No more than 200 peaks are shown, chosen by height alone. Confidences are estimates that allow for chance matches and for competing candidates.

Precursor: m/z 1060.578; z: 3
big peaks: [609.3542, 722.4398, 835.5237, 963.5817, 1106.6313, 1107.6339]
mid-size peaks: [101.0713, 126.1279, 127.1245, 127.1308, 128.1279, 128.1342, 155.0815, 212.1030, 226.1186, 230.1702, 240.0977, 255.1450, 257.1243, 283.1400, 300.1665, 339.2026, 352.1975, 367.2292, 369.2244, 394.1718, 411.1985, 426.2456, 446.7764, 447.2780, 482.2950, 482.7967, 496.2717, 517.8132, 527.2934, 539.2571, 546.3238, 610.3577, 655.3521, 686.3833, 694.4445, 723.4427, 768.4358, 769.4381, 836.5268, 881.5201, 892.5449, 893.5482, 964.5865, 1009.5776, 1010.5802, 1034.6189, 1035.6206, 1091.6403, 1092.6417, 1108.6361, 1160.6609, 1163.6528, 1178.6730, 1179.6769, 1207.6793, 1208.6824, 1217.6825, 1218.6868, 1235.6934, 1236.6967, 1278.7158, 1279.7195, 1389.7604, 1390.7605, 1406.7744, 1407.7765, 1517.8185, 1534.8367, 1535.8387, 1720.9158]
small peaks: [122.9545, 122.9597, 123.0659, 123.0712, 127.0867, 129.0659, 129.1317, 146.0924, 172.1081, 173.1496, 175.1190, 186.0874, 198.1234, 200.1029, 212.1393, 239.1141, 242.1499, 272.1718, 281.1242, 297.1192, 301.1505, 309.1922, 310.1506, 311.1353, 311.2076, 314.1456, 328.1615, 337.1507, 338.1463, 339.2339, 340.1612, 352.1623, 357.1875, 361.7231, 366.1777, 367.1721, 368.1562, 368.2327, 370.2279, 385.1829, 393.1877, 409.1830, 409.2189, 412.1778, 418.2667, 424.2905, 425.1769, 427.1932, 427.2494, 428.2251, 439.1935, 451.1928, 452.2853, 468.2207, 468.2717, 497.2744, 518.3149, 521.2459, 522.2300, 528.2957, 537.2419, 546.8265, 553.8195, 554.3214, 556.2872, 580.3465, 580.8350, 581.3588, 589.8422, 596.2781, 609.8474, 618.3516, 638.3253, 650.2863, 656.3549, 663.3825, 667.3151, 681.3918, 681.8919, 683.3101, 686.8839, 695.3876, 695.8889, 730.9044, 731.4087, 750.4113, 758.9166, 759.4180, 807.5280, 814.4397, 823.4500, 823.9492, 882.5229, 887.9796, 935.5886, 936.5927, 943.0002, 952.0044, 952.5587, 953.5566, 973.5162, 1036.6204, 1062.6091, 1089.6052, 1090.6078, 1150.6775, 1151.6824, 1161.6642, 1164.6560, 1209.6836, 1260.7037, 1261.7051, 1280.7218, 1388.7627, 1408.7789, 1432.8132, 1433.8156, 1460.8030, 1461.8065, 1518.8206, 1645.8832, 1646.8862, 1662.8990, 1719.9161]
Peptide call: (tmt)-HELLLGAAGSGPGAGQQQATPGALLQTGPPR (prob. 0.99)
Mods: a TMT 6/10/11-plex tag on the N-terminus
Molecular formula: C135[13C]4H228N41[15N]O43
Share of listed intensity explained: 89%
Bond coverage: 29 of 30
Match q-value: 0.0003
Protein's organism: Rattus norvegicus
Precursor neutral mass: 3178.712 Da
Order not shown by the fragments: P12-G13
Peaks accounted for:
101.0713 immonium Q
126.1279 reporter ion
127.0867 internal GP-CO
127.1245 reporter ion
127.1308 reporter ion
128.1279 reporter ion
128.1342 reporter ion
129.0659 internal GA
129.1317 reporter ion
155.0815 internal GP
172.1081 internal QA-CO
175.1190 y1
186.0874 internal GQ
200.1029 internal QA
212.1030 internal GPG
226.1186 internal PGA
230.1702 whole tag
242.1499 internal LQ
255.1450 y2-NH3
257.1243 internal QQ
272.1718 y2
283.1400 internal GPGA
301.1505 internal QAT
314.1456 internal GQQ
328.1615 internal QQA
339.2026 internal PGAL
339.2339 a1
352.1975 y3-NH3
361.7231 b4(2+)
367.2292 b1
368.2327 b1+i
369.2244 y3
370.2279 y3+i
385.1829 internal QQQ
409.2189 y4-NH3
411.1985 internal PGAGQ
418.2667 b5(2+)
426.2456 y4
427.2494 y4+i
446.7764 b6(2+)
447.2780 b6(2+)+i
452.2853 internal PGALL
468.2717 a2
482.2950 b7(2+)
482.7967 b7(2+)+i
496.2717 b2
497.2744 b2+i
517.8132 b8(2+)
518.3149 b8(2+)+i
527.2934 y5
528.2957 y5+i
539.2571 internal PGAGQQ
546.3238 b9(2+)
546.8265 b9(2+)+i
553.8195 y11(2+)
554.3214 y11(2+)+i
580.3465 internal PGALLQ
580.8350 b10-H2O(2+)
581.3588 a3
589.8422 b10(2+)
609.3542 b3
610.3577 b3+i
618.3516 b11(2+)
638.3253 y6-NH3
655.3521 y6
656.3549 y6+i
686.3833 b13-H2O(2+)
686.8839 b13-H2O(2+)+i
694.4445 a4
695.3876 b13(2+)
695.8889 b13(2+)+i
722.4398 b4
723.4427 b4+i
730.9044 b14(2+)
731.4087 b14(2+)+i
758.9166 y15-H2O(2+)
759.4180 b15(2+)
768.4358 y7
769.4381 y7+i
807.5280 a5
814.4397 b16-H2O(2+)
823.4500 b16(2+)
823.9492 b16(2+)+i
835.5237 b5
836.5268 b5+i
881.5201 y8
882.5229 y8+i
892.5449 b6
893.5482 b6+i
935.5886 a7
936.5927 a7+i
943.0002 b18-NH3(2+)
952.5587 y9
953.5566 y9+i
963.5817 b7
964.5865 b7+i
1009.5776 y10
1010.5802 y10+i
1034.6189 b8
1035.6206 b8+i
1036.6204 b8+2i
1089.6052 y11-NH3
1090.6078 y11-NH3+i
1091.6403 b9
1092.6417 b9+i
1106.6313 y11
1107.6339 y11+i
1108.6361 y11+2i
1150.6775 a10
1151.6824 a10+i
1160.6609 b10-H2O
1161.6642 b10-H2O+i
1178.6730 b10
1179.6769 b10+i
1207.6793 y12
1208.6824 y12+i
1209.6836 y12+2i
1217.6825 b11-H2O
1218.6868 b11-H2O+i
1235.6934 b11
1236.6967 b11+i
1260.7037 y13-H2O
1261.7051 y13-H2O+i
1278.7158 y13
1279.7195 y13+i
1280.7218 y13+2i
1388.7627 y14-H2O
1389.7604 b13
1390.7605 b13+i
1406.7744 y14
1407.7765 y14+i
1408.7789 y14+2i
1432.8132 a14
1433.8156 a14+i
1460.8030 b14
1461.8065 b14+i
1517.8185 b15
1518.8206 b15+i
1534.8367 y15
1535.8387 y15+i
1645.8832 b16
1646.8862 b16+i
1662.8990 y16
1719.9161 y17
1720.9158 y17+i

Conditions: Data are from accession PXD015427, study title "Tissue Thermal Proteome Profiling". The material is from Rattus norvegicus. The protease used was trypsin. Setup: Q Exactive, HCD.